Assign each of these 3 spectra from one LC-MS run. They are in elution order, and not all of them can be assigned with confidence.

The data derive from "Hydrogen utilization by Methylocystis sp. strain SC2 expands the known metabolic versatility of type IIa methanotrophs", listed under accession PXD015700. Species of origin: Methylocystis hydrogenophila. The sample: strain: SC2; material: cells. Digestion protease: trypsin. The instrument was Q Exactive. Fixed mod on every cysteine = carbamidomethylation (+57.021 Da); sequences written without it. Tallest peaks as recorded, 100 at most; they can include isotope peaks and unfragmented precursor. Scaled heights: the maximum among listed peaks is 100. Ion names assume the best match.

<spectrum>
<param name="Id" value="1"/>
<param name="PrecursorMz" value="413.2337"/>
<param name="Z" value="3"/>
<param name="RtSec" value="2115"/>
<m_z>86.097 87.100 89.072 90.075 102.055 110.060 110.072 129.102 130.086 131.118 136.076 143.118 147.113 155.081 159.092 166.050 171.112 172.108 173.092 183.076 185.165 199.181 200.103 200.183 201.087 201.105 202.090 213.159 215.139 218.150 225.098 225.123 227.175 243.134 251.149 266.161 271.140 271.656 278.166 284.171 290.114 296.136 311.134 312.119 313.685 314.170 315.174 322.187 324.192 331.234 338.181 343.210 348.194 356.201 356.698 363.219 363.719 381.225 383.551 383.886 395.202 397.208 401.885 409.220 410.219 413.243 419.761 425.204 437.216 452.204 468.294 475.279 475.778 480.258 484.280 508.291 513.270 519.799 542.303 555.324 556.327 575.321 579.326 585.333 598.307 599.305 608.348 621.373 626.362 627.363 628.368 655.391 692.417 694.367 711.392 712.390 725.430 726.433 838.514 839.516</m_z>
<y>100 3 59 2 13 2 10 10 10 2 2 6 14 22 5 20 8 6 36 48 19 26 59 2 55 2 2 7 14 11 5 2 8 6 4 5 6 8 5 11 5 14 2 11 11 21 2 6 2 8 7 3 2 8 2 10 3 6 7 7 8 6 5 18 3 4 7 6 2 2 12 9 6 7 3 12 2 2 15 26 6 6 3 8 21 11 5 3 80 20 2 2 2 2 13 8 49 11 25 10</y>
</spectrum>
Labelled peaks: 147.113: y1 +K | 218.150: y2 +A | 331.234: y3 +I | 555.324: y5 +AH(+15.99) | 278.166: y5^2+ | 626.362: y6 +A | 313.685: y6^2+ | 725.430: y7 +V | 363.219: y7^2+ | 838.514: y8 +L | 419.761: y8^2+ | 519.799: y10^2+ +AE | 200.103: b2 +AQ | 271.140: b3 +A | 513.270: b5 +EL | 129.102: y1-H2O | 130.086: y1-NH3 | 475.279: y9-H2O^2+ | 575.321: y11-NH3^2+ | 183.076: b2-NH3 | 172.108: a2 | 143.118: int(VA-CO) | 171.112: int(VA) | 173.092: int(AE-CO) | 185.165: int(LV-CO) | 201.087: int(AE) | 213.159: int(LV) | 215.139: int(EL-CO) | 225.098: int(AH(+15.99)) | 225.123: int(EL-H2O) | 243.134: int(EL) | 296.136: int(AAH(+15.99)) | 314.170: int(AEL) | 338.181: int(AH(+15.99)I) | 395.202: int(VAAH(+15.99)) | 409.220: int(AAH(+15.99)I) | 86.097: imm(L/I) | 102.055: imm(E) | 110.072: imm(H) | 87.100: imm(L/I) isotope | 201.105: b2 isotope | 202.090: int(AE) isotope | 315.174: int(AEL) isotope | 363.719: y7^2+ isotope | 475.778: y9-H2O^2+ isotope | 556.327: y5 isotope | 627.363: y6 isotope | 628.368: y6 2nd isotope | 726.433: y7 isotope | 839.516: y8 isotope
Peptide call: AQAELVAAH(+15.99)IAK
Assignment confidence: tentative

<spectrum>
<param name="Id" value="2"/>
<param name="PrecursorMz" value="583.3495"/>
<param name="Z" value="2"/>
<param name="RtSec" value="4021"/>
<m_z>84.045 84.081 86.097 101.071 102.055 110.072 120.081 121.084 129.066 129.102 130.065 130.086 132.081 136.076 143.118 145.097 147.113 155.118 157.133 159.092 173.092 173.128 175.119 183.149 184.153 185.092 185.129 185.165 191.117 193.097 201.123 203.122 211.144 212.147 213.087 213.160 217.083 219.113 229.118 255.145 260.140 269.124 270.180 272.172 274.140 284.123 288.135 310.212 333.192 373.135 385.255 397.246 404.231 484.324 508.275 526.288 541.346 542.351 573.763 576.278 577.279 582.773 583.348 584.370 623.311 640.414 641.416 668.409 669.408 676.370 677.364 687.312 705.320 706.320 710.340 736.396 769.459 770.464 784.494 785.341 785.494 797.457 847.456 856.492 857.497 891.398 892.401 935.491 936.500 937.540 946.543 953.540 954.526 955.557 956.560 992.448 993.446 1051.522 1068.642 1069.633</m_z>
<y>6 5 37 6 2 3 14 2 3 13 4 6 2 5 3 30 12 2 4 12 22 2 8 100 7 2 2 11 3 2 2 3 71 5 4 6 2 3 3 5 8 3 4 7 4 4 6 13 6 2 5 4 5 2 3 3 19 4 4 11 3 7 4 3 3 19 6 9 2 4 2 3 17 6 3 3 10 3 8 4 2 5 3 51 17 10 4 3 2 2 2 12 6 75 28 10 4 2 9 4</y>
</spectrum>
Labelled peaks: 175.119: y1 +R | 272.172: y2 +P | 385.255: y3 +L | 484.324: y4 +V | 541.346: y5 +G | 640.414: y6 +V | 769.459: y7 +E | 856.492: y8 +S | 955.557: y9 +V | 1068.642: y10 +I | 211.144: b2 +PI | 310.212: b3 +V | 397.246: b4 +S | 526.288: b5 +E | 255.145: y2-NH3 | 937.540: y9-H2O | 508.275: b5-H2O | 183.149: a2 | 583.348: parent^2+ | 185.165: int(IV-CO) | 201.123: int(EV-CO) | 213.160: int(IV) | 217.083: int(SE) | 229.118: int(EV) | 270.180: int(GVL) | 84.045: imm(E-H2O) | 86.097: imm(L/I) | 102.055: imm(E) | 184.153: a2 isotope | 212.147: b2 isotope | 542.351: y5 isotope | 641.416: y6 isotope | 770.464: y7 isotope | 857.497: y8 isotope | 956.560: y9 isotope
Peptide call: PIVSEVGVLPR
Assignment confidence: confident

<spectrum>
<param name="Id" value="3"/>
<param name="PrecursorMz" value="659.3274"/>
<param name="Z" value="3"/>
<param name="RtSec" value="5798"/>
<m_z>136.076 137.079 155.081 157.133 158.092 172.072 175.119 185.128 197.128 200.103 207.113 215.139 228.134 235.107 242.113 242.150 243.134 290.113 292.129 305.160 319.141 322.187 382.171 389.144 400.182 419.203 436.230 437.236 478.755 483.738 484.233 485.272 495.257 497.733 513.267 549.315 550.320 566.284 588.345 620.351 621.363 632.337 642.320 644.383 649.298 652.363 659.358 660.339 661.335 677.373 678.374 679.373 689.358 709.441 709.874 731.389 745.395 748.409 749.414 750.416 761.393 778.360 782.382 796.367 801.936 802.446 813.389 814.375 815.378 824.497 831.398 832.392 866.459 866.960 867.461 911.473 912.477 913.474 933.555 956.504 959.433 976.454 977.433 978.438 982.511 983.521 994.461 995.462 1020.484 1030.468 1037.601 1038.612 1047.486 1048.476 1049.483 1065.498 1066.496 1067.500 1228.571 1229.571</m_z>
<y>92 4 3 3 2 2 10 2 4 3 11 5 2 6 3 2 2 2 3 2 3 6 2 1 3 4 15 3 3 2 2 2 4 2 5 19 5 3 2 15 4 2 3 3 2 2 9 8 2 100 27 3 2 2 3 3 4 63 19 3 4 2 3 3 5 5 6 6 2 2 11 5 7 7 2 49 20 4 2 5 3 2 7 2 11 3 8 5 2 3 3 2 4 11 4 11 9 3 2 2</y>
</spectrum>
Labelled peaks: none made
Peptide call: no peptide assigned